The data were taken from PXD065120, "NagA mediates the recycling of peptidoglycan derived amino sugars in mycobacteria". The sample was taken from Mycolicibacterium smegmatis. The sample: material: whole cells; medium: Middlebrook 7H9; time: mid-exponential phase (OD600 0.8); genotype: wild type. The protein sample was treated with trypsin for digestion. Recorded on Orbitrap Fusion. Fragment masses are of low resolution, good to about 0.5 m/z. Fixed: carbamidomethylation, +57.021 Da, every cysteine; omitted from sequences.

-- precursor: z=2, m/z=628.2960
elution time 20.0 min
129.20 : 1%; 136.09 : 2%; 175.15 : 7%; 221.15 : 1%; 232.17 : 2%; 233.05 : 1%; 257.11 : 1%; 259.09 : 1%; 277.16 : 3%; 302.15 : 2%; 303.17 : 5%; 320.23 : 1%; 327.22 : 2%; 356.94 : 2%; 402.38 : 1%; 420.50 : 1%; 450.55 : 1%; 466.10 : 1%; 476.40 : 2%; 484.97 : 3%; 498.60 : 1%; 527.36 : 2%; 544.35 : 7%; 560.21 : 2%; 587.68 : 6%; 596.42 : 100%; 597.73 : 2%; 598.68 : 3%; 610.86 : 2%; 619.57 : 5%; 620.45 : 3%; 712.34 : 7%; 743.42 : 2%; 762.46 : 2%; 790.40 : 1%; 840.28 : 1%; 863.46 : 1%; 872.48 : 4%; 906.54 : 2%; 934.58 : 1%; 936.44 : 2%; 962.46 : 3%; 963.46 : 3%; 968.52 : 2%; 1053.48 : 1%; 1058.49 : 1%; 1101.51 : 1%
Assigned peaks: 175.15 -> y1, 303.17 -> b2-NH3, 906.54 -> a8, 762.46 -> a6
Rank 1: YRENLNGSM(ox)R (probable, 90%)
Molecular formula: C50H82N18O18S
Calculated monoisotopic mass: 1254.5775 Da
Cleavages seen: 1 of 9
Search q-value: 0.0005
Protein match: Phosphoribosylformylglycinamidine synthase subunit PurQ (purQ, I7FTA1)
Organism: Mycolicibacterium smegmatis
Precursor neutral mass: 1254.577 Da
Order not fixed by the main ion series: Y1-M9